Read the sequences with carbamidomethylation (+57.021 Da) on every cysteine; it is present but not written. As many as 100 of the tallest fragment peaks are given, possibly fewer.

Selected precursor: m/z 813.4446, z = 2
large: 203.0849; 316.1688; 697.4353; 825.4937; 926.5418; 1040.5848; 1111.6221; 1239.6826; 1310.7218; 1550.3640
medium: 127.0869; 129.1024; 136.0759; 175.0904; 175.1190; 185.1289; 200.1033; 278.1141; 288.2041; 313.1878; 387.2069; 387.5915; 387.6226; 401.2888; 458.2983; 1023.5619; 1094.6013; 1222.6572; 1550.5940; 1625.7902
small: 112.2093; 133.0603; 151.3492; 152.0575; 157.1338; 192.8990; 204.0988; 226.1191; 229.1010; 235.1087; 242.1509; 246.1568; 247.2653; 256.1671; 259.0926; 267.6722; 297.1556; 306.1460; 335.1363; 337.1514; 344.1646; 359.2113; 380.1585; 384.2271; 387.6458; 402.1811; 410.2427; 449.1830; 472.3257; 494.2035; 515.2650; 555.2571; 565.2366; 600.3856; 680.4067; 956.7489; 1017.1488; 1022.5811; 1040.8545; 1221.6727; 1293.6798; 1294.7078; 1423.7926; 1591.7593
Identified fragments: 175.1190 is y1, 288.2041 is y2, 401.2888 is y3, 472.3257 is y4, 600.3856 is y5, 697.4353 is y6, 825.4937 is y7, 926.5418 is y8, 1040.5848 is y9, 1111.6221 is y10, 1239.6826 is y11, 1310.7218 is y12, 1423.7926 is y13, 203.0849 is b2, 316.1688 is b3, 387.2069 is b4, 515.2650 is b5, 680.4067 is y6-NH3, 1022.5811 is y9-H2O, 1023.5619 is y9-NH3, 1094.6013 is y10-NH3, 1221.6727 is y11-H2O, 1222.6572 is y11-NH3, 175.0904 is a2, 359.2113 is a4, 157.1338 is internal-LA-CO, 185.1289 is internal-LA, 200.1033 is internal-AQ, 226.1191 is internal-QP, 297.1556 is internal-PQA, 313.1878 is internal-LAQ, 384.2271 is internal-LAQA, 410.2427 is internal-PQAI
Call: AMLAQANTQPQAILR [0.99]
Modifications: none
Formula: C69H120N22O21S
Calculated mass: 1624.8719 Da
Precursor mass error: +1.7 ppm
Share of listed intensity explained: 78%
Backbone bonds with an ion: 13 of 14
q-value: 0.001
Termini: one end was not made by the enzyme
Order not shown by the fragments: A1-M2

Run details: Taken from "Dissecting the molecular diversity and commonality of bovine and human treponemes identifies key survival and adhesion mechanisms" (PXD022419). Sample details: organism: Treponema phagedenis; material: cell pellet. Cleavage enzyme: trypsin. Data were collected on Q Exactive.